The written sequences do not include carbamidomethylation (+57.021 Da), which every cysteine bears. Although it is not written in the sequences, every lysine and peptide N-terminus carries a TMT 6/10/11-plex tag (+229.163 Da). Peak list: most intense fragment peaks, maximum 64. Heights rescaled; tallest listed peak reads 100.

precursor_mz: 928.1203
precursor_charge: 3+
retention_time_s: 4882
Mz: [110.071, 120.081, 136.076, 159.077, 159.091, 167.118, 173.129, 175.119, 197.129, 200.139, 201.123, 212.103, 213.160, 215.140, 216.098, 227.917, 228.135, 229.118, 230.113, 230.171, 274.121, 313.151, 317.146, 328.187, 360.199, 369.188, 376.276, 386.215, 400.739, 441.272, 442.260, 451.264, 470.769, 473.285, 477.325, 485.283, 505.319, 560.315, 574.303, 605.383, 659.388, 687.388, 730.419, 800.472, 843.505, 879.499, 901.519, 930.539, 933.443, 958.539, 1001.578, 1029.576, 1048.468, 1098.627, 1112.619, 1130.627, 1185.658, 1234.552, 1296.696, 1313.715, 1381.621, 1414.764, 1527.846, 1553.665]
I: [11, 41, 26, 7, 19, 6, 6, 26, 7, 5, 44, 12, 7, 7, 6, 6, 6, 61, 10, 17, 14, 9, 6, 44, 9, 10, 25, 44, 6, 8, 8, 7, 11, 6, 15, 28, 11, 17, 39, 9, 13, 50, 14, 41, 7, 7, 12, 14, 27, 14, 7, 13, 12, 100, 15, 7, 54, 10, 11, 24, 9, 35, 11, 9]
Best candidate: TNEIITGATVGDFWDGFEDVPNR
Confidence: 0.99
Molecular formula: C121[13C]4H185N30[15N]O41
Monoisotopic mass: 2781.3449 Da
Explained intensity: 40%
Cleavages seen: 15 of 22
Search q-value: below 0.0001
Source protein: Lysine-specific demethylase 3A (KDM3A, Q9Y4C1)
Protein positions: 1011-1033
Taxon: Homo sapiens
Observed mass: 2781.339 Da
Residues whose order the peaks leave open: T1-E3, G11-D12, G16-D19, P21-N22
Fragment assignments: 687.39 = b4, 386.22 = y3, 120.08 = imm F, 800.47 = b5, 574.30 = b3, 485.28 = y4, 933.44 = y8, 175.12 = y1, 159.09 = imm W, 230.17 = tag ion, 1112.62 = b9-H2O, 958.54 = b7, 1029.58 = b8, 901.52 = b6, 212.10 = internal TGA-H2O, 1048.47 = y9, 369.19 = y3-NH3, 1234.55 = y10, 230.11 = internal TGA, 1553.67 = y13, 1381.62 = y11, 1130.63 = b9, 1001.58 = a8

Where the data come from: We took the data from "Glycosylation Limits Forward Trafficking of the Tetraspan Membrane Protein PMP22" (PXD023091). The sample was obtained from Homo sapiens. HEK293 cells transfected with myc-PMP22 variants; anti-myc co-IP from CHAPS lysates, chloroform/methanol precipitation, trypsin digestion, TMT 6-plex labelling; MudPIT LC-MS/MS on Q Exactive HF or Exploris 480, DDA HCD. Protease for the digest: trypsin. The spectra were recorded with HCD fragmentation.